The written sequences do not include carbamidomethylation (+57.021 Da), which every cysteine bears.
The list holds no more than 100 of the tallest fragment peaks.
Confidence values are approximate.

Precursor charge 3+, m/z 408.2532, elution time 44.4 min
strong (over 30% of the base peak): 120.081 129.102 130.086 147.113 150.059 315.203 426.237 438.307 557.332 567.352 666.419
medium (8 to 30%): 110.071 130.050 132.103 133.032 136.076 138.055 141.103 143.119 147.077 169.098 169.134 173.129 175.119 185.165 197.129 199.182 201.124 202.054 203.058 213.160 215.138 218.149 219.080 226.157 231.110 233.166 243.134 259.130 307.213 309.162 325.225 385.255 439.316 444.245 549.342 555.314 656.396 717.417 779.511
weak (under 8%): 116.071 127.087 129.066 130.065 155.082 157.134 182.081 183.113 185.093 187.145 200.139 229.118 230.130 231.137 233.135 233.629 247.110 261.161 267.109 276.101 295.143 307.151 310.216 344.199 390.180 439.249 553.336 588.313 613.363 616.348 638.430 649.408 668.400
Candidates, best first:
#1 KPVIEVIEPAK 0.99
Formula: C57H99N13O16
Calculated monoisotopic mass: 1221.7333 Da
Precursor mass error: +3.7 ppm
Backbone bonds with an ion: 9 of 10
Protein: Alpha-mannosidase 2C1 (man2c1, A0A8M3B7A6)
Species: Danio rerio
Neutral mass: 1221.738 Da
Order taken from the database: K1-P2
Peak labels: 315.20 is y3; 567.35 is b5; 666.42 is b6; 426.24 is y4-H2O; 129.10 is y1-H2O; 147.11 is y1; 557.33 is y5; 438.31 is b4; 130.09 is y1-NH3; 325.23 is b3; 197.13 is int(PV); 215.14 is int(IE-CO); 444.25 is y4; 218.15 is y2; 185.17 is int(VI-CO); 201.12 is y2-NH3; 169.10 is int(PA); 169.13 is int(PV-CO); 243.13 is int(IE); 656.40 is y6; 307.21 is b3-H2O; 213.16 is int(VI); 141.10 is int(PA-CO); 226.16 is b2; 549.34 is b5-H2O; 779.51 is b7; 200.14 is y2-H2O; 229.12 is int(EV)

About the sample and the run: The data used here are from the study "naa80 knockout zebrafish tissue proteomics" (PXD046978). The sample derives from Danio rerio. Sample conditions: material: gut; genotype: wild type. Cleavage enzyme: trypsin. The measurements used Orbitrap Exploris 480 as the mass spectrometer and HCD for fragmentation.